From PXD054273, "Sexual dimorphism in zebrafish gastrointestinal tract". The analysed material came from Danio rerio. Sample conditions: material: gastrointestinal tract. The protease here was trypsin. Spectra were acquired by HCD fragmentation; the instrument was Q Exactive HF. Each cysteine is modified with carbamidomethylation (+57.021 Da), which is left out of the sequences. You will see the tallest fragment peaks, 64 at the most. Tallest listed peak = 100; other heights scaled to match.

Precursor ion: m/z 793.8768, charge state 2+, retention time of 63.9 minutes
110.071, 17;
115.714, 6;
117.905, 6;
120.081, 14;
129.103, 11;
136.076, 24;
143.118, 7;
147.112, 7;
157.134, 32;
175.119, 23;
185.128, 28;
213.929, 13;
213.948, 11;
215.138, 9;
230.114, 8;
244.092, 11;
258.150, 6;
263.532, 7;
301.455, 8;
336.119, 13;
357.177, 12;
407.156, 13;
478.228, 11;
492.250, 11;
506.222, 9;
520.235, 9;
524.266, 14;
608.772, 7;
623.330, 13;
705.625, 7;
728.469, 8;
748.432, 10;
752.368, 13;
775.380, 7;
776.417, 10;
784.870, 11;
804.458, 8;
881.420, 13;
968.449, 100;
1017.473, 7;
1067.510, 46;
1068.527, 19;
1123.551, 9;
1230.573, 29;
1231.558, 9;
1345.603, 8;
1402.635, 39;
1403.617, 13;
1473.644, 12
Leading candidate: IAGDYVSEEVWYR
Confidence: firm, 99%
Modifications: none; Monoisotopic mass: 1585.7413 Da; Error: -1.4 ppm; Share of listed intensity explained: 64%; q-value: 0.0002; Protein match: AP-2 complex subunit alpha (ap2a1, A0AB32TP30); Protein positions: 452-464; Organism: Danio rerio
Assigned peaks:
| m/z | ion |
|---|---|
| 136.076 | immonium Y |
| 157.134 | a2 |
| 175.119 | y1 |
| 185.128 | b2 |
| 244.092 | int. AGD |
| 336.119 | int. GDY |
| 357.177 | b4 |
| 407.156 | int. AGDY |
| 520.235 | b5 |
| 524.266 | y3 |
| 623.330 | y4 |
| 752.368 | y5 |
| 784.870 | p-H2O^2 |
| 881.420 | y6 |
| 968.449 | y7 |
| 1067.510 | y8 |
| 1230.573 | y9 |
| 1231.558 | b11-H2O |
| 1345.603 | y10 |
| 1402.635 | y11 |
| 1473.644 | y12 |